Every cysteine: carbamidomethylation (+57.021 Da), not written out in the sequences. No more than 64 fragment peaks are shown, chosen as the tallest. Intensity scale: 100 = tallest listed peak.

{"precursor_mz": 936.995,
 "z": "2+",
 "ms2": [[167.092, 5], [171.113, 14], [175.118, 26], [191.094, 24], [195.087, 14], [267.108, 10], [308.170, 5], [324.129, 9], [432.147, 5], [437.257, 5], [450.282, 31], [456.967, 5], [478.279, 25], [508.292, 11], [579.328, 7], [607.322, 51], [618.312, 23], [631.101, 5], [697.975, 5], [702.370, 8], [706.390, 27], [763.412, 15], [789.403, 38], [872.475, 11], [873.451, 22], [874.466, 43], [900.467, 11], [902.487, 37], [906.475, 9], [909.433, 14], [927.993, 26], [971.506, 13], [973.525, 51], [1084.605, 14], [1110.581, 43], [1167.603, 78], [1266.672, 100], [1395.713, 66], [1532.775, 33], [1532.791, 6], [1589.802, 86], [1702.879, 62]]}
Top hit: AVIGHEVGHALSGHAVYR
Conf.: 99%
Elemental formula: C83H129N27O23
Calculated mass: 1871.9755 Da
Intensity explained: 84%
Cleavages seen: 13 of 17
Precursor neutral mass: 1871.975 Da
Stretches of unproven order: A1-V2, G13-H14, A15-Y17
Annotated peaks:
mz,ion
175.118,y_1 +R
508.292,y_4 +AVY
702.370,y_6 +GH
789.403,y_7 +S
902.487,y_8 +L
973.525,y_9 +A
1110.581,y_10 +H
1167.603,y_11 +G
1266.672,y_12 +V
1395.713,y_13 +E
1532.775,y_14 +H
1589.802,y_15 +G
1702.879,y_16 +I
171.113,b_2 +AV
478.279,b_5 +IGH
607.322,b_6 +E
706.390,b_7 +V
763.412,b_8 +G
900.467,b_9 +H
971.506,b_10 +A
450.282,a_5
579.328,a_6
872.475,a_9
927.993,prec-H2O++
167.092,internal GH-CO
195.087,internal GH
267.108,internal HE
308.170,internal IGH
324.129,internal GHE

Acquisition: The analysed material came from Streptomyces rimosus subsp. rimosus. Recorded for this sample: material: cells. Proteolysis was carried out with trypsin. MS used: Q Exactive HF. Where isotope peaks gave a fragment's charge, it was converted to its singly charged m/z.